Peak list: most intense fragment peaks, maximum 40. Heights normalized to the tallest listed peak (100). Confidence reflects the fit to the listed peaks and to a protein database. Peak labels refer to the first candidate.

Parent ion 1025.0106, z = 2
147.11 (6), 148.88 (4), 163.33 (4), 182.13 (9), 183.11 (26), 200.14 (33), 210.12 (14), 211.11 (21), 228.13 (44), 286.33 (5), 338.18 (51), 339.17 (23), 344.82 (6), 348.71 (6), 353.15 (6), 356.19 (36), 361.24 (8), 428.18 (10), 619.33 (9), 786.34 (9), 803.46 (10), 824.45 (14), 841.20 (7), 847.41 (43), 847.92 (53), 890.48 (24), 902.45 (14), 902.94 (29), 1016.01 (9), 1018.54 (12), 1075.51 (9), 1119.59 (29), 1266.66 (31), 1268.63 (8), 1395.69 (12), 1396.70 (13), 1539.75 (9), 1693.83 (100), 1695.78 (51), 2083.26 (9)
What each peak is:
| m/z | ion |
|---|---|
| 147.11 | y1 |
| 200.14 | a2 |
| 210.12 | b2-H2O |
| 211.11 | b2-NH3 |
| 228.13 | b2 |
| 338.18 | b3-H2O |
| 339.17 | b3-NH3 |
| 356.19 | b3 |
| 361.24 | y3 |
| 428.18 | internal-PGGSE |
| 619.33 | y5 |
| 803.46 | y7 |
| 847.41 | y16²⁺ |
| 847.92 | y16²⁺ isotope |
| 890.48 | y8 |
| 902.45 | y17-H2O²⁺ |
| 902.94 | y17-NH3²⁺ |
| 1016.01 | precursor-H2O²⁺ |
| 1018.54 | y9 |
| 1119.59 | y10 |
| 1266.66 | y11 |
| 1395.69 | y12 |
| 1396.70 | y12 isotope |
| 1539.75 | y14 |
| 1693.83 | y16 |
Top hit: QVQPGGSEFTQSALEETLK
Posterior probability: 0.99
Error: +0.2 ppm; Intensity explained: 79%; Backbone bonds with an ion: 12 of 18; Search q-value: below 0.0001; Protein: Ppx protein (ppx, Q6MMU8); Residues: 257-275; Species: Bdellovibrio bacteriovorus

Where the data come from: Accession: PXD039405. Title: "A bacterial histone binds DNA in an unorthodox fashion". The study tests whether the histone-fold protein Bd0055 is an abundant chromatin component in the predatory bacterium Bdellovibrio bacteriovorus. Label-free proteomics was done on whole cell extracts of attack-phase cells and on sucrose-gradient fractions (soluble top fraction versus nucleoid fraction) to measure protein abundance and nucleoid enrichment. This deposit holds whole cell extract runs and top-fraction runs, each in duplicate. Experimental condition: organism: Bdellovibrio bacteriovorus; material: cells; extract: whole cell extract; method: Q Exactive, HCD, 120 min gradient. The protease here was trypsin. The fragments were produced by HCD.